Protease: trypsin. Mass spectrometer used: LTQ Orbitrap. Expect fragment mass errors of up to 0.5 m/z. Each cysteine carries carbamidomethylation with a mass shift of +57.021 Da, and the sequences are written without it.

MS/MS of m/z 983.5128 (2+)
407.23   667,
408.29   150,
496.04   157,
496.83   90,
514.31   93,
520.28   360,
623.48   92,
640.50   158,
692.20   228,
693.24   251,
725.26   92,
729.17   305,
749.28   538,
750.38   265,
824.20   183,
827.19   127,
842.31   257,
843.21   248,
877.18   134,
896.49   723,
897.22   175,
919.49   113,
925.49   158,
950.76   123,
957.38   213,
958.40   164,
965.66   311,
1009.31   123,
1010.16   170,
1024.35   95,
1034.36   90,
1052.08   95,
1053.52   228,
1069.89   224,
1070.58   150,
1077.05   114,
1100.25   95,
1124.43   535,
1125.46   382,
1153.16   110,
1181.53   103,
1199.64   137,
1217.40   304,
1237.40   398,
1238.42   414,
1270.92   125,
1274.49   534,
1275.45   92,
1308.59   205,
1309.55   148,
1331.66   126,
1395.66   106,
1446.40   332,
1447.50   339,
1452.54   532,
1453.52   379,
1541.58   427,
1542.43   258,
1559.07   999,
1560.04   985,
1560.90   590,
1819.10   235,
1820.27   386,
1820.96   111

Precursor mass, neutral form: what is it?
Computed: 1965.011 Da. Method: (m/z − 1.00728) × 2.

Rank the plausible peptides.
VDVTVGSALDIFGGDLPYK [99%]

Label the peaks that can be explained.
mz,ion
407.23,y3
408.29,y3 isotope
496.04,b5-H2O or y9-H2O^2
514.31,b5
520.28,y4
692.20,y6
729.17,b8
749.28,y7
750.38,y7 isotope
824.20,b9-H2O
827.19,y16^2
842.31,b9
896.49,y8
957.38,b10
958.40,b10 isotope
1009.31,y9
1070.58,b11
1124.43,y10
1125.46,y10 isotope
1199.64,b12-H2O
1217.40,b12
1237.40,y11
1274.49,b13
1275.45,b13 isotope
1308.59,y12
1309.55,y12 isotope
1331.66,b14
1395.66,y13
1446.40,b15
1447.50,b15 isotope
1452.54,y14
1453.52,y14 isotope
1541.58,b16-H2O
1542.43,b16-H2O isotope

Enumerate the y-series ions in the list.
y3, y4, y6, y7, y8, y9, y10, y11, y12, y13, y14 and y16.

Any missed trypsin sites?
It has none.